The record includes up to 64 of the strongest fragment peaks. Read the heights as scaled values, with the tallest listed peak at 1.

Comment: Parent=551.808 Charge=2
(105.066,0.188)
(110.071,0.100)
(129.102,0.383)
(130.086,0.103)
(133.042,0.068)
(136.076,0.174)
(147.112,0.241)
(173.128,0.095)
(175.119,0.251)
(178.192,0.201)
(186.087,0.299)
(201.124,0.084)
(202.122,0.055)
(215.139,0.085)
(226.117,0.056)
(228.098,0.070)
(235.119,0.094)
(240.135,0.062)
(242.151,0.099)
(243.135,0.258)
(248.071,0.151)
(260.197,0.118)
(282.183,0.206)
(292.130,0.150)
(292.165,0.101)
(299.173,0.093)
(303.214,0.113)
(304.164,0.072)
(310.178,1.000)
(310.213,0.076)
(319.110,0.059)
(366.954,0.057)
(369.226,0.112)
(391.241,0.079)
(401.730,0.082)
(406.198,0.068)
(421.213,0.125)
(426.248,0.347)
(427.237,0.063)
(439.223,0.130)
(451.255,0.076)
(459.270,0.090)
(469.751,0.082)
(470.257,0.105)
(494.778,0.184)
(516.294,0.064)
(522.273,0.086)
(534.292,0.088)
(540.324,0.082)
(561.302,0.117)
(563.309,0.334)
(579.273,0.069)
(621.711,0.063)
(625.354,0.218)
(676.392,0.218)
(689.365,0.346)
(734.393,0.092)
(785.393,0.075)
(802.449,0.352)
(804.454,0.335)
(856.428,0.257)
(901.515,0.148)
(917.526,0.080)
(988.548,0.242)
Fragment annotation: 175.12: y1, 369.23: y3, 426.25: y4, 563.31: y5, 676.39: y6, 804.45: y7, 917.53: y8, 459.27: y8++, 516.29: y9++, 186.09: b2, 299.17: b3, 427.24: b4, 540.32: b5, 734.39: b7, 110.07: imm. H
Putative peptide: ANIQLHGPPR, probability 99%
Chemical formula: C48H79N17O13; Cleavages seen: 8 of 9; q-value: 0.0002; Protein's organism: Homo sapiens

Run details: The sample originates from Homo sapiens. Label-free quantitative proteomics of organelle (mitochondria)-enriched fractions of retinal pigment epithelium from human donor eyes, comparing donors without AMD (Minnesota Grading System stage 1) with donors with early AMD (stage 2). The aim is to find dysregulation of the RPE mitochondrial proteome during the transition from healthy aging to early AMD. The digest was prepared with trypsin. MS used: Orbitrap Fusion Lumos.